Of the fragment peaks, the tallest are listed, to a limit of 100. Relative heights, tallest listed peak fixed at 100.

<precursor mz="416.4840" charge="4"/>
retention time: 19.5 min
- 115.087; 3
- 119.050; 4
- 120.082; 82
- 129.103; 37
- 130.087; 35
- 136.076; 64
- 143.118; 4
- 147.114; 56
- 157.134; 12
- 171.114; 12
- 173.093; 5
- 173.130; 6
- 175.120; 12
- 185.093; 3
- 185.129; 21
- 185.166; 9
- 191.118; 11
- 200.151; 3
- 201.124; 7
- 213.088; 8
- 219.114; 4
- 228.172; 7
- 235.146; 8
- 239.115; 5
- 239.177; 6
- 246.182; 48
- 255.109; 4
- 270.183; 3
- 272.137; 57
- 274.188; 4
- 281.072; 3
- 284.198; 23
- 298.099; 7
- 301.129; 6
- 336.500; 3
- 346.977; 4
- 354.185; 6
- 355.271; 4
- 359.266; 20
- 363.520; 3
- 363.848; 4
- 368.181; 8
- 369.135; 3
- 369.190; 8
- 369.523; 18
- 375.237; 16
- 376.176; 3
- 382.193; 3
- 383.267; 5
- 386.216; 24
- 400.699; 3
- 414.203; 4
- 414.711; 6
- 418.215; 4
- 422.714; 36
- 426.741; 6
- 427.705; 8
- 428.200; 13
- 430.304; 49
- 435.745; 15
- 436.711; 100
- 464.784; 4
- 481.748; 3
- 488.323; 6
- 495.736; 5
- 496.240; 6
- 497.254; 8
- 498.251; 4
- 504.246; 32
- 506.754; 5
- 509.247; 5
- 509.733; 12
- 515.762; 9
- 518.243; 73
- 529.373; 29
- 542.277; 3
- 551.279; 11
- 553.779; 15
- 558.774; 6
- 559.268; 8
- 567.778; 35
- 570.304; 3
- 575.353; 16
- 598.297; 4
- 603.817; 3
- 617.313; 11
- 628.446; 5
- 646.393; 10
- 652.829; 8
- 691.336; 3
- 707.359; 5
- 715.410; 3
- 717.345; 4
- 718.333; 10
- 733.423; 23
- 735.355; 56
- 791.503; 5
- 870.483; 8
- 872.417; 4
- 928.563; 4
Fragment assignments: 147.114 is y1 +K; 246.182 is y2 +V; 359.266 is y3 +L; 430.304 is y4 +A; 529.373 is y5 +V; 628.446 is y6 +V; 791.503 is y7 +Y; 928.563 is y8 +H; 464.784 is y8 2+; 272.137 is b2 +RD; 369.190 is b3 +P; 497.254 is b4 +Q; 598.297 is b5 +T; 735.355 is b6 +H; 368.181 is b6 2+; 872.417 is b7 +H; 436.711 is b7 2+; 518.243 is b8 2+ +Y; 567.778 is b9 2+ +V; 617.313 is b10 2+ +V; 652.829 is b11 2+ +A; 129.103 is y1-H2O; 130.087 is y1-NH3; 228.172 is y2-H2O; 255.109 is b2-NH3; 717.345 is b6-H2O; 718.333 is b6-NH3; 427.705 is b7-H2O 2+; 428.200 is b7-NH3 2+; 509.733 is b8-NH3 2+; 558.774 is b9-H2O 2+; 559.268 is b9-NH3 2+; 570.304 is a5; 707.359 is a6; 143.118 is int(VA-CO); 157.134 is int(AL-CO); 171.114 is int(VA); 185.093 is int(DP-CO); 185.129 is int(AL); 213.088 is int(DP); 239.115 is int(TH); 270.183 is int(VVA); 284.198 is int(VAL); 301.129 is int(HY); 376.176 is int(THH); 383.267 is int(VVAL); 136.076 is imm Y
ID: RDPQTHHYVVALVK (99%)
Mods: none
Elemental formula: C75H119N23O20
Theoretical neutral mass: 1661.9002 Da
Error: +4.0 ppm
Backbone bonds with an ion: 12 of 13
Protein's organism: Equus caballus

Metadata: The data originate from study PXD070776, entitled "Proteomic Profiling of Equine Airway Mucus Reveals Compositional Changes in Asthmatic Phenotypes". The sample was prepared from Equus caballus. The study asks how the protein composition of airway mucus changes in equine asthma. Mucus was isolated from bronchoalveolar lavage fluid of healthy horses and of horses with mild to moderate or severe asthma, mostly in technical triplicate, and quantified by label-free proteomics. Recorded for this sample: material: airway mucus from bronchoalveolar lavage fluid; extract: Alcian Blue precipitated mucus pellet, FASP tryptic digest. Digestion protease: trypsin. Run on Q Exactive HF, fragmented with HCD.